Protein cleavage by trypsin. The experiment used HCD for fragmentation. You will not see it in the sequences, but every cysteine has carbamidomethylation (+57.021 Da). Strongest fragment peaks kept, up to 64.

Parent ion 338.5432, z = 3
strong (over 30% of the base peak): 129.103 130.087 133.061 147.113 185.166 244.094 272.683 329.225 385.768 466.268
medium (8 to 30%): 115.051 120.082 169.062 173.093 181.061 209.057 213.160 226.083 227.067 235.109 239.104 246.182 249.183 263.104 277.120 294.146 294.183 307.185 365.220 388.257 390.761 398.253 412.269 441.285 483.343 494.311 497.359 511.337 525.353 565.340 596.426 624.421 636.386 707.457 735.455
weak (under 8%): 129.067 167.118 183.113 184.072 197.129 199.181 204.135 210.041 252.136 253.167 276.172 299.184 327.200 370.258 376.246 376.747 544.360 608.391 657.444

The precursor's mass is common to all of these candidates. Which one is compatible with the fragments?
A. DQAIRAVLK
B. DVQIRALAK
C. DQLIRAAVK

C, which is DQLIRAAVK. In terms of matched b and y ions, the counts are 3 for A, 1 for B and 9 for C.

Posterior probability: 0.99
Peak identities:
y(1)-H2O 129.103
y(1)-NH3 130.087
y(1) 147.113
b(2)-H2O 226.083
b(2)-NH3 227.067
b(2) 244.094
y(2) 246.182
y(5)^2+ 272.683
int. RAA 299.184
y(6)^2+ 329.225
y(7)^2+ 385.768
y(4) 388.257
int. RAAV 398.253
int. IRAA 412.269
y(8)-NH3^2+ 441.285
int. QLIR 511.337
y(5) 544.360
y(6) 657.444